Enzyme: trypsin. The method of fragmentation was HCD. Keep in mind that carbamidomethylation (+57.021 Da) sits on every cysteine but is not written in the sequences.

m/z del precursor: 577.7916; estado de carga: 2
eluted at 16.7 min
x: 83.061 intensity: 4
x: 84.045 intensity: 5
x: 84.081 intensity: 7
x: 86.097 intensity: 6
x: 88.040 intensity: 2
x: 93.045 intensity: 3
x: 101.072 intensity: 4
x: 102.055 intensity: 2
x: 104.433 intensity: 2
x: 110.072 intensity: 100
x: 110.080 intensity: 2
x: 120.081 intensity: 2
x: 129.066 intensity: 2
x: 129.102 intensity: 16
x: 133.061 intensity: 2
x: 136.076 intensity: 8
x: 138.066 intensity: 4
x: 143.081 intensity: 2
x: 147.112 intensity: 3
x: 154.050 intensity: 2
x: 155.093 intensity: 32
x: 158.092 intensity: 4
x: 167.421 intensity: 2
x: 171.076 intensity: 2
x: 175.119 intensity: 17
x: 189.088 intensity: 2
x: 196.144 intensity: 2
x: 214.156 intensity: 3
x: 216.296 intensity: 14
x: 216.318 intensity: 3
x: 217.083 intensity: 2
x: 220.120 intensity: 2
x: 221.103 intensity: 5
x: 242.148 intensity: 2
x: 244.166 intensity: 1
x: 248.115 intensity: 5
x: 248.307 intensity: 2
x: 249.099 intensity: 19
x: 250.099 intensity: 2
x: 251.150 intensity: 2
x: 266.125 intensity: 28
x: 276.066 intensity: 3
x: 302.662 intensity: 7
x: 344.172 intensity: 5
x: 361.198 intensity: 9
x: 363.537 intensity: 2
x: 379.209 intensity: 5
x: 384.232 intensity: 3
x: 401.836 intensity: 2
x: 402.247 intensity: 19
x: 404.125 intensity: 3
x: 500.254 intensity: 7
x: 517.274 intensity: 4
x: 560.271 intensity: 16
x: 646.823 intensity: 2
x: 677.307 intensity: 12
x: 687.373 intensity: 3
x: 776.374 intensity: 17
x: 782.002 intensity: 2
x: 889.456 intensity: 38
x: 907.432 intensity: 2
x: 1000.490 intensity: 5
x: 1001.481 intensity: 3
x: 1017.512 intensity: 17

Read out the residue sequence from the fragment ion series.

A precursor at m/z 577.7916 with charge 2+ means a neutral mass of 1153.569 Da.

Take water plus a proton (19.018) as the start and read the y series from the C-terminus:
y1 175.119: +156.101 = R
y3 402.247: +227.128 = tentatively A + R, or L/I + N, or Q + V, order unknown
y4 517.274: +115.027 = D
y5 677.307: +160.033 = C(+57.02)
y6 776.374: +99.067 = V
y7 889.456: +113.082 = L/I
y8 1017.512: +128.056 = Q
Mass difference, last y ion to MH+: 137.06 = H

b ladder, read from the N-terminal end, beginning with a proton (1.007):
b2 266.125: +265.118 = tentatively H + Q, order unknown
b3 379.209: +113.084 = L/I

Putting the steps together: HQLVCD[227.128 Da]R. This is not a full sequence. L = Leu or Ile.

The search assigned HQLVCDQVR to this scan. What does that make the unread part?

227.128 Da is QV, whose residues add up to 227.127.
Total: 1153.566 Da calculated, 1153.569 Da from the precursor.

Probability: 0.99
Identified fragments:
mz,ion
84.045,immonium Q-17
86.097,immonium L/I
88.040,immonium D
101.072,immonium Q
110.072,immonium H
158.092,y1-17
175.119,y1
214.156,internal QL-28
242.148,internal QL
248.115,b2-18
249.099,b2-17
266.125,b2
276.066,internal CD
361.198,b3-18
379.209,b3
402.247,y3
404.125,internal CDQ
517.274,y4
677.307,y5
776.374,y6
889.456,y7
1000.490,y8-17
1017.512,y8